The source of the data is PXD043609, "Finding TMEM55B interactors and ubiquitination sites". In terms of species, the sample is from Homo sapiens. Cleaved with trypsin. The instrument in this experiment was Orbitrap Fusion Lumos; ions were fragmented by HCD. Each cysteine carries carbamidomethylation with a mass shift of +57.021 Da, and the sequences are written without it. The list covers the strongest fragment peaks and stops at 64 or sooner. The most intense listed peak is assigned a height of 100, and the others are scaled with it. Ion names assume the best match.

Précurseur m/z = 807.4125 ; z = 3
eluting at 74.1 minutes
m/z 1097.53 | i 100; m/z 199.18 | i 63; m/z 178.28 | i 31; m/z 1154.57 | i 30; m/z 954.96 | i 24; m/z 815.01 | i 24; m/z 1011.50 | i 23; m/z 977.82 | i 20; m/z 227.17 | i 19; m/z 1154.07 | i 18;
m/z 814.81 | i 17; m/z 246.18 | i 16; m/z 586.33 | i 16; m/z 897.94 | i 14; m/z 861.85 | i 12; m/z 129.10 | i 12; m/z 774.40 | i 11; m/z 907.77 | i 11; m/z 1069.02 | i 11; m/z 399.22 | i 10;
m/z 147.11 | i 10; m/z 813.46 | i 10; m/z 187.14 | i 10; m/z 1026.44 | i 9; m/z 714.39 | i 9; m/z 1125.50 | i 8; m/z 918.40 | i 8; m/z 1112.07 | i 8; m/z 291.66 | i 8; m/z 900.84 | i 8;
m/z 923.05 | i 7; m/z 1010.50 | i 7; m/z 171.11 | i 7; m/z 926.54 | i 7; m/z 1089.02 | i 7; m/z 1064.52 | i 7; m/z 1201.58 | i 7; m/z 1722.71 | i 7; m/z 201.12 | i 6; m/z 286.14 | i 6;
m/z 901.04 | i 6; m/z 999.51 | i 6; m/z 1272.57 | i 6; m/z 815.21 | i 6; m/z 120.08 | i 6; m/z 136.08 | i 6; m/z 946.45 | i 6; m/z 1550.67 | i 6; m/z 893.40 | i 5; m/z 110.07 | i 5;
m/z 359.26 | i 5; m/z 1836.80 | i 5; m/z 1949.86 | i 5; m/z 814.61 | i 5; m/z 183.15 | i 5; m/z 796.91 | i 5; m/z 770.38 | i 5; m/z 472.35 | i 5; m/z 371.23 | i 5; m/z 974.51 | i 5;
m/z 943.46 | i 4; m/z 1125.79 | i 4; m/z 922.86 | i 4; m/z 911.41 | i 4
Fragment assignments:
  147.11 y1
  246.18 y2
  359.26 y3
  472.35 y4
  974.51 y8
  796.91 y13^2
  897.94 y15^2
  954.96 y16^2
  1011.50 y17^2
  1069.02 y18^2
  1097.53 y19^2
  1154.07 y20^2
  227.17 b2
  399.22 b4
  129.10 y1-H2O
  946.45 y16-NH3^2
  1089.02 y19-NH3^2
  199.18 a2
  371.23 a4
  171.11 int(LG)
  286.14 int(LGD)
  120.08 immonium F
  1154.57 y20^2 M+1
Leading candidate: ILGDINSDFTRVDEDEEIIVK (very high)
PTMs: none
Explained intensity: 54%
Backbone bonds with an ion: 12 of 20
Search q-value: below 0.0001
Taxon: Homo sapiens
Precursor neutral mass: 2419.216 Da